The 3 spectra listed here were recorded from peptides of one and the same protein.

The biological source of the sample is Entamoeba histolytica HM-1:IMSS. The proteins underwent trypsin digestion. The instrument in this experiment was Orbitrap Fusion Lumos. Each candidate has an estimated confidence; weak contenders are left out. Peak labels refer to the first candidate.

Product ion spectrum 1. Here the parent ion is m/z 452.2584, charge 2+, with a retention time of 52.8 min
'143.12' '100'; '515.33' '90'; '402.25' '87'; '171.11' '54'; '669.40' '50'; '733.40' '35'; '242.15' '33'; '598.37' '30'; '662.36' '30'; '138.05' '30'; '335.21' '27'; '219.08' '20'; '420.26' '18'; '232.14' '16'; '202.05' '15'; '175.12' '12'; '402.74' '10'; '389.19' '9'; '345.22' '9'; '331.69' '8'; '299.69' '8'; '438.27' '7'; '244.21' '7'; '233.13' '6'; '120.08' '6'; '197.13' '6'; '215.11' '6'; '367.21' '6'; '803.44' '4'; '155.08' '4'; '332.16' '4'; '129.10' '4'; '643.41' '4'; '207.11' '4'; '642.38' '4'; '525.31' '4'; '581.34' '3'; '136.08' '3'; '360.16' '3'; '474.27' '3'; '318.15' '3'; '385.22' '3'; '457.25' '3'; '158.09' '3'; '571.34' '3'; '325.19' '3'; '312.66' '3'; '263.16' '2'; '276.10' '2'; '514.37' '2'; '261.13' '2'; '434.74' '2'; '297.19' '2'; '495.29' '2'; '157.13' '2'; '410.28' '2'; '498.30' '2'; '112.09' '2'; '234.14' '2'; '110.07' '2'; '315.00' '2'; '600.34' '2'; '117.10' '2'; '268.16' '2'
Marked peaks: [(112.09, "imm. R-NH3"), (143.12, "a2+"), (158.09, "y1-NH3+"), (171.11, "b2+"), (175.12, "y1+"), (215.11, "y2-NH3+"), (219.08, "int. AM(ox)"), (232.14, "y2+"), (233.13, "int. M(ox)L-CO"), (242.15, "b3+"), (261.13, "int. M(ox)L"), (299.69, "y6-CH4SO++"), (318.15, "int. M(ox)LG"), (325.19, "b4-CH4SO+"), (331.69, "y6++"), (332.16, "int. LAM(ox)"), (335.21, "y7-CH4SO++"), (345.22, "y3+"), (367.21, "y7++"), (385.22, "y4-NH3+"), (389.19, "b4+"), (402.25, "y4+"), (420.26, "precursor-CH4SO++"), (438.27, "b5-CH4SO+"), (495.29, "b6-CH4SO+"), (498.30, "y5-NH3+"), (515.33, "y5+"), (598.37, "y6-CH4SO+"), (662.36, "y6+"), (669.40, "y7-CH4SO+"), (733.40, "y7+")]
Proposed peptides:
1) GLAM(ox)LGIGR	0.99

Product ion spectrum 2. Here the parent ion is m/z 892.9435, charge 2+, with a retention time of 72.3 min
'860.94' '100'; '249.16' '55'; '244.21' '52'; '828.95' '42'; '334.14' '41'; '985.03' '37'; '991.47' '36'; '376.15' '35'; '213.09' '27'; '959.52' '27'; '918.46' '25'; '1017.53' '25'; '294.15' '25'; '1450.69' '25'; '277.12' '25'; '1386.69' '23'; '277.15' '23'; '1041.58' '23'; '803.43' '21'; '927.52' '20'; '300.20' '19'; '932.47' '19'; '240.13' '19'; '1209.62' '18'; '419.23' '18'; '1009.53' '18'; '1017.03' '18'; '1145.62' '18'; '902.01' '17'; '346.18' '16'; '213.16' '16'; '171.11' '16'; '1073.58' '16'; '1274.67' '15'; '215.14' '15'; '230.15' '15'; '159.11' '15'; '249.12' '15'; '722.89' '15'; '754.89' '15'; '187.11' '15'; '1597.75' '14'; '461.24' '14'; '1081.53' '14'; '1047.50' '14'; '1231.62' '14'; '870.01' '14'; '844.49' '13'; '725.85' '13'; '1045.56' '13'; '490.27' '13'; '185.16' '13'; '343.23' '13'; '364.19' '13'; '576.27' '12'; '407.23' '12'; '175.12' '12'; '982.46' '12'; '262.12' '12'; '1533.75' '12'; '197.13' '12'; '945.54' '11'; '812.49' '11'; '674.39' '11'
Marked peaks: [(230.15, "y2-CH4SO+"), (249.12, "a2+"), (277.12, "b2+"), (294.15, "y2+"), (334.14, "b3+"), (343.23, "y3-CH4SO+"), (407.23, "y3+"), (490.27, "y4-CH4SO+"), (576.27, "b5+"), (674.39, "y6-CH4SO+"), (722.89, "y13-CH4SO++"), (754.89, "y13++"), (803.43, "b7+"), (860.94, "precursor-CH4SO++"), (918.46, "y8-CH4SO+"), (932.47, "b8+"), (982.46, "y8+"), (1017.53, "y9-CH4SO+"), (1047.50, "b9+"), (1081.53, "y9+"), (1145.62, "y10-CH4SO+"), (1209.62, "y10+"), (1231.62, "b11+"), (1274.67, "y11-CH4SO+")]
Proposed peptides:
1) FEGLEKVEDALM(ox)LM(ox)K	0.99

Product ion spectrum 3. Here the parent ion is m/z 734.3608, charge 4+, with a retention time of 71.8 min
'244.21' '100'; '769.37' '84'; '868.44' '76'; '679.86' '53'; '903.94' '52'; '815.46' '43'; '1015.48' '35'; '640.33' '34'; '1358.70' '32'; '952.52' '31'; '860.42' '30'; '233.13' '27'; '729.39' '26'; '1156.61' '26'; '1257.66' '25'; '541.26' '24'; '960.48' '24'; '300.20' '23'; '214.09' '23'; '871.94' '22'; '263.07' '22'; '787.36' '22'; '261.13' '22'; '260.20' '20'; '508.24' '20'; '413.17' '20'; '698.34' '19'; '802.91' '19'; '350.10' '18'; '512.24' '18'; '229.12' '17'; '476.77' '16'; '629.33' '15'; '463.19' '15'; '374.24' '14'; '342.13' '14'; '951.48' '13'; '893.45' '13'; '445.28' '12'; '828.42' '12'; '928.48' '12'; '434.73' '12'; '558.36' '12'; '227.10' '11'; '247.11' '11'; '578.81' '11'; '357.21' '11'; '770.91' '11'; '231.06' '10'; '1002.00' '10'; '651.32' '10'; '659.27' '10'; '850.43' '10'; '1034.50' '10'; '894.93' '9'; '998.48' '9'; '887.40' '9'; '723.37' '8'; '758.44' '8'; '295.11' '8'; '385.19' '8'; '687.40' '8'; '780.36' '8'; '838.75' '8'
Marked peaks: [(227.10, "int. PE"), (229.12, "b2+"), (233.13, "int. M(ox)L-CO"), (247.11, "int. VM(ox)"), (260.20, "y2+"), (261.13, "int. M(ox)L"), (263.07, "int. DM(ox)"), (342.13, "int. PED"), (350.10, "int. SDM(ox)"), (357.21, "b3+"), (374.24, "y3+"), (385.19, "b7++"), (413.17, "int. PEDA"), (434.73, "b8++"), (445.28, "y4+"), (463.19, "int. M(ox)LSD"), (476.77, "y9++"), (508.24, "b9++"), (512.24, "int. PEDAV"), (558.36, "y5+"), (578.81, "y11++"), (629.33, "y12++"), (659.27, "int. PEDAVM(ox)"), (679.86, "y13++"), (687.40, "y6+"), (698.34, "b6+"), (729.39, "y14++"), (758.44, "y7+"), (769.37, "b7+"), (770.91, "y15-CH4SO++"), (802.91, "y15++"), (815.46, "y8+"), (828.42, "y16-CH4SO++"), (850.43, "b8-H2O+"), (860.42, "y16++"), (868.44, "b8+"), (871.94, "y17-CH4SO++"), (894.93, "y17-H2O++"), (903.94, "y17++"), (928.48, "y18-CH4SO++"), (951.48, "y18-H2O++"), (952.52, "y9+"), (960.48, "y18++"), (1015.48, "b9+"), (1156.61, "y11+"), (1257.66, "y12+"), (1358.70, "y13+")]
Proposed peptides:
1) DIKPEDAVM(ox)LSDM(ox)VTTGFHGAELANIK	0.99

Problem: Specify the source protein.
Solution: NADP-dependent isopropanol dehydrogenase (ADH1, P35630).

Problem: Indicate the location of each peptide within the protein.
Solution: GLAMLGIGR (9-17), DIKPEDAVMLSDMVTTGFHGAELANIK (145-171), FEGLEKVEDALMLMK (330-344).

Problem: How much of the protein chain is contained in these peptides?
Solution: Covered residues: 51/366 (14%).